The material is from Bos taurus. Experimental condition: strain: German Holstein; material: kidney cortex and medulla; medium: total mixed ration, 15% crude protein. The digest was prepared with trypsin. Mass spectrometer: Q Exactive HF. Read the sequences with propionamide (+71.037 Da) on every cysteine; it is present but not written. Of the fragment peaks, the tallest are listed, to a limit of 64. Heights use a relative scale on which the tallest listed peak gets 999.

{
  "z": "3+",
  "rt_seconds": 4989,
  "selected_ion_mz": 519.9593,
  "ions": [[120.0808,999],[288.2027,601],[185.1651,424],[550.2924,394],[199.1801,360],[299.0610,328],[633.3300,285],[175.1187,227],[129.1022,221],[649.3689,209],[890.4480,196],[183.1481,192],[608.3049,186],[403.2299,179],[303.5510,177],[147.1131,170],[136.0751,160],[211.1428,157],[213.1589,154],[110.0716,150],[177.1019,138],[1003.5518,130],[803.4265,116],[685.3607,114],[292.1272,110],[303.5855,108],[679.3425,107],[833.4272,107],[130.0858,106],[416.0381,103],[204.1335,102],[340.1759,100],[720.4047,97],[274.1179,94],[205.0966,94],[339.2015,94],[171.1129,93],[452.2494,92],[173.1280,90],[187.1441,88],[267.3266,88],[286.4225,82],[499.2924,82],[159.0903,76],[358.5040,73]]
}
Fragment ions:
ion	m/z
imm(F)	120.0808
LG internal	171.1129
y1	175.1187
PL-CO internal	183.1481
a2	185.1651
PL internal	211.1428
b2	213.1589
y2	288.2027
PLGA internal	339.2015
y3	403.2299
y4	550.2924
y5	649.3689
y6	720.4047
Call: LVPLGAADTAVFDIR (confidence 99%)
Modifications: none
Elemental formula: C71H116N18O21
Theoretical neutral mass: 1556.8562 Da
Share of listed intensity explained: 46%
Backbone bonds with an ion: 7 of 14
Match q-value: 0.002